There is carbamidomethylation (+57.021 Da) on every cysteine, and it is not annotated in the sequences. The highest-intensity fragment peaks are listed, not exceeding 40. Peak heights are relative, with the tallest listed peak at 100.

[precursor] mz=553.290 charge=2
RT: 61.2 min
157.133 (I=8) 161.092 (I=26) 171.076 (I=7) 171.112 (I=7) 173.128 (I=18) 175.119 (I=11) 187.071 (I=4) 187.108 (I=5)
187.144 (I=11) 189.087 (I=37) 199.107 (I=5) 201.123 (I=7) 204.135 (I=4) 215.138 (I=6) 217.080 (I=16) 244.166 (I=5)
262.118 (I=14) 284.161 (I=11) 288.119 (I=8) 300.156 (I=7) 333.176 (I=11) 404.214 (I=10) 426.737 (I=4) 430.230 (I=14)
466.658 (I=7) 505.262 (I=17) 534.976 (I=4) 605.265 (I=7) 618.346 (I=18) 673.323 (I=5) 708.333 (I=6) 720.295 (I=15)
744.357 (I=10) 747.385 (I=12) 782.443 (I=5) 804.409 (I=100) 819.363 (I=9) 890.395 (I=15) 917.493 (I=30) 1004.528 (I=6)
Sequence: TSIGEITAGEK (confidence 99%)
PTMs: none
Matched intensity: 66%
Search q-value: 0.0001
From protein: OsmC family peroxiredoxin (aq_1549, O67503)
Residues: 20-30
Taxon: Aquifex aeolicus
Measured neutral mass: 1104.565 Da
Order not fixed by the main ion series: G9-K11
Ion assignments:
804.409	y_8+
189.087	b_2+
917.493	y_9+
161.092	a_2+
618.346	y_6+
173.128	internal-SI-CO
505.262	y_5+
747.385	y_7+
187.144	internal-IT-CO
333.176	y_3+
284.161	b_3-H2O+
404.214	y_4+
171.112	internal-IG
201.123	internal-SI
300.156	internal-IGE
171.076	b_2-H2O+
215.138	internal-IT
1004.528	y_10+
187.071	internal-GE

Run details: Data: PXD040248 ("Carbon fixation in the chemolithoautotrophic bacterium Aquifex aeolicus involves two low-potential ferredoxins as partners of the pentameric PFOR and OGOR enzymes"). Species: Aquifex aeolicus. The sample: strain: VF5; material: cells; medium: SME mineral medium with thiosulfate under H2/CO2; time: late exponential phase; extract: total protein extract (5% SDS), S-Trap digestion. For digestion, trypsin was used. Acquisition: HCD on Q Exactive.